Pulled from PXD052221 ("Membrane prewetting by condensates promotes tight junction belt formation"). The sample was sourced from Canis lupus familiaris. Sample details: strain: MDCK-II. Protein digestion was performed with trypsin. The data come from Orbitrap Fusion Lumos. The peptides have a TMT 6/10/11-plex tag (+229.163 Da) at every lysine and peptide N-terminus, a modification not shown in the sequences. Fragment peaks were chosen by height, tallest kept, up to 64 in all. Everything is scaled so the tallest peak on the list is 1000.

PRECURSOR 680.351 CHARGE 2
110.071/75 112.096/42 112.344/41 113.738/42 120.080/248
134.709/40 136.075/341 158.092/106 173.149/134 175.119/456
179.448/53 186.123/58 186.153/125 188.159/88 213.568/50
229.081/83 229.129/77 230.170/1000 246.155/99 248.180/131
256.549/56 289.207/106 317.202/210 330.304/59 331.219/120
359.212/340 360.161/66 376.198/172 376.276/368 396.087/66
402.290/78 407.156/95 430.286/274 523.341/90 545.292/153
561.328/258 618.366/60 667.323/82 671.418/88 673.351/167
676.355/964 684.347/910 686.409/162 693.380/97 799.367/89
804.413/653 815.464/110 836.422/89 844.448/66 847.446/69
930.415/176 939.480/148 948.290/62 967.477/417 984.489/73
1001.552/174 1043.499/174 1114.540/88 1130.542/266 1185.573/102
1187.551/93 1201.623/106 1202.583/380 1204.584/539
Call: SLMDQYFAR
Conf.: 99%
Molecular formula: C58[13C]4H95N14[15N]O17S; Share of listed intensity explained: 61%; Bonds covered: 8 of 8
Peaks accounted for: immonium F (120.080), immonium Y (136.075), y1-NH3 (158.092), y1 (175.119), y2-NH3 (229.129), whole tag (230.170), y2 (246.155), a1 (289.207), b1 (317.202), LMD internal (360.161), y3-NH3 (376.198), a2 (402.290), DQY internal (407.156), b2 (430.286), b3 (561.328), y5-NH3 (667.323), b4 (676.355), y5 (684.347), y6 (799.367), b5 (804.413), y7 (930.415), a6 (939.480), b6 (967.477), y8 (1043.499), b7 (1114.540), b8 (1185.573)